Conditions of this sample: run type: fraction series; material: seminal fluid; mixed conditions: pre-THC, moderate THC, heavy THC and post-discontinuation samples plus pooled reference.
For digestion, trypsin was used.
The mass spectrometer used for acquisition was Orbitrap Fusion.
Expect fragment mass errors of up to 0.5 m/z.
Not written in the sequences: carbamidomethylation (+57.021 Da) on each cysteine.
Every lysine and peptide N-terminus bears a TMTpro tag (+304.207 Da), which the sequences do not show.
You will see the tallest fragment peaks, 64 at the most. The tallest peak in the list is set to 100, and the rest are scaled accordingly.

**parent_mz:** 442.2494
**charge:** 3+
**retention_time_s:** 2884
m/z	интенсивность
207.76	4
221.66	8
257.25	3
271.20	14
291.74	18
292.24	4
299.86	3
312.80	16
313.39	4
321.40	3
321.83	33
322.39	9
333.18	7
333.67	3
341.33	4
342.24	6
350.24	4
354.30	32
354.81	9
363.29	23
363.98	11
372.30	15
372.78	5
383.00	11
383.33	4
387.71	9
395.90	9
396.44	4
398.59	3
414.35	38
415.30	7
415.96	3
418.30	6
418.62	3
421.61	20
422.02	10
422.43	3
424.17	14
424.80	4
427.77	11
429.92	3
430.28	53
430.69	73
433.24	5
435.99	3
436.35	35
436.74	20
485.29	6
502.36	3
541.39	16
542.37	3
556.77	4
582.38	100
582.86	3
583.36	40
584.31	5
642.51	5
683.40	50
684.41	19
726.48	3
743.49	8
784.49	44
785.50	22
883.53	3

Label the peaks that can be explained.
b1^2 at 221.66, b2^2 at 271.20, y4^2 at 291.74, b3^2 at 321.83, y5^2 at 342.24, b4-H2O^2 at 363.29, b4^2 at 372.30, a1 at 414.35, p-H2O^3 at 436.35, y3 at 485.29, b6^2 at 502.36, b2 at 541.39, b2 13C at 542.37, y4 at 582.38, b3 at 642.51, y5 at 683.40, y5 13C at 684.41, b4 at 743.49, y6 at 784.49, y6 13C at 785.50, y7 at 883.53

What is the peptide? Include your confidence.
HVTTPYFR (very strong, 99%)

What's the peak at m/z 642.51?
m/z 642.51, ion b3, the first 3 residues (HVT), charge 1+.

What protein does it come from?
Serpin domain-containing protein (EGK_18506, A0A5K1UMZ5), residues 273 to 280; it is shared, with other genes numbering 1.

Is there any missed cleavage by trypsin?
Missed cleavages: none.

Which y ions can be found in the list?
y3, y4, y5, y6 and y7.